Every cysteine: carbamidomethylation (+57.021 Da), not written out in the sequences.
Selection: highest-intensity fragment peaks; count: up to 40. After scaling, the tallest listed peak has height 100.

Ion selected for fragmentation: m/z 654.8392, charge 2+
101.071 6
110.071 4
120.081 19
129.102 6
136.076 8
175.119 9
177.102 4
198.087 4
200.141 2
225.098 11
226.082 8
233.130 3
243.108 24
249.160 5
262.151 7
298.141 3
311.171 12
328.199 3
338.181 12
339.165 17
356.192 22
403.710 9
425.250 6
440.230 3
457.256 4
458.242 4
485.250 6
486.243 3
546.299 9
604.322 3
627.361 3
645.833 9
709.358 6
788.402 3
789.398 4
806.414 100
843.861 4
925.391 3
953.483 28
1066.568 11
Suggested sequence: QNLFPYGSVQR
Reliability: high
Competing matches: n/a
Mods: none
Calculated monoisotopic mass: 1307.6622 Da
Precursor error: +1.2 ppm
Explained intensity: 79%
Cleavages seen: 6 of 10
Measured neutral mass: 1307.664 Da
Peak assignments:
806.414	y7
953.483	y8
243.108	b2
356.192	b3
120.081	imm F
339.165	b3-NH3
338.181	b3-H2O
225.098	b2-H2O
1066.568	y9
645.833	prec-H2O^2
175.119	y1
546.299	y5
403.710	y7^2
136.076	imm Y
226.082	b2-NH3
709.358	y6
101.071	a1
485.250	b4-H2O
328.199	a3
788.402	y7-H2O

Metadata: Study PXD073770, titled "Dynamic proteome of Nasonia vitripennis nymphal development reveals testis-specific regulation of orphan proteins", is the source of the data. The sample was taken from Nasonia vitripennis. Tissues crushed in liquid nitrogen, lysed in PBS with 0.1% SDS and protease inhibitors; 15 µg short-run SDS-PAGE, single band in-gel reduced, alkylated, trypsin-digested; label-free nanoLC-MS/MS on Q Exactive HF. Digestion enzyme: trypsin. Data acquired on Q Exactive HF.